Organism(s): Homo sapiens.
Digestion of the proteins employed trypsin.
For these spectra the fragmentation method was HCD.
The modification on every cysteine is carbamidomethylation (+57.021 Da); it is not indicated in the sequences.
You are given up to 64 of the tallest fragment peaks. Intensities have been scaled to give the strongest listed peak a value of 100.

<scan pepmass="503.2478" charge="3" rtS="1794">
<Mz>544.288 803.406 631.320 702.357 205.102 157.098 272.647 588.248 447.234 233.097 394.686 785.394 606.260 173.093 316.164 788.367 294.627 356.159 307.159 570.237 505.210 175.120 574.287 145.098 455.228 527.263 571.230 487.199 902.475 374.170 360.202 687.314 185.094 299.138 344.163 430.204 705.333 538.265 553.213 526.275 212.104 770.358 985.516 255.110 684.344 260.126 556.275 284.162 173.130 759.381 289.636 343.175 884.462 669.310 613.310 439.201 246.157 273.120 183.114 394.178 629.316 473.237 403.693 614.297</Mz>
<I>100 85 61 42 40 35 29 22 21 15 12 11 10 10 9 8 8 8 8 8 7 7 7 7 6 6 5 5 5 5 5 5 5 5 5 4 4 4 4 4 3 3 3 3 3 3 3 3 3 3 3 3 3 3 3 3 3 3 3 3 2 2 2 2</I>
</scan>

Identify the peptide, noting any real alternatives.
TMGSQTVTASPSNAR
Reliability: 0.99
Other candidates: -

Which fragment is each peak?
145.098 = internal-TA-CO, 157.098 = internal-SP-CO, 173.093 = internal-TA, 175.120 = y1, 185.094 = internal-SP, 205.102 = a2, 233.097 = b2, 246.157 = y2, 255.110 = internal-GSQ-H2O, 260.126 = internal-TAS, 272.647 = y5 2+, 273.120 = internal-GSQ, 299.138 = internal-PSN, 307.159 = y6-H2O 2+, 316.164 = y6 2+, 343.175 = y3-NH3, 360.202 = y3, 374.170 = internal-GSQT, 430.204 = y4-NH3, 447.234 = y4, 487.199 = b5-H2O, 505.210 = b5, 526.275 = y5-H2O, 527.263 = y5-NH3, 544.288 = y5, 588.248 = b6-H2O, 606.260 = b6, 613.310 = y6-H2O, 614.297 = y6-NH3, 629.316 = y13-H2O 2+, 631.320 = y6, 684.344 = y7-H2O, 687.314 = b7-H2O, 702.357 = y7, 705.333 = b7, 785.394 = y8-H2O, 788.367 = b8-H2O, 803.406 = y8, 884.462 = y9-H2O, 902.475 = y9, 985.516 = y10-H2O

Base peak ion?
The ion observed at m/z 544.288 is y5. It represents the last 5 residues (PSNAR), charge 1+.

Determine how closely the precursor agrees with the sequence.
Theory gives m/z 503.2438; the error is then +7.9 ppm.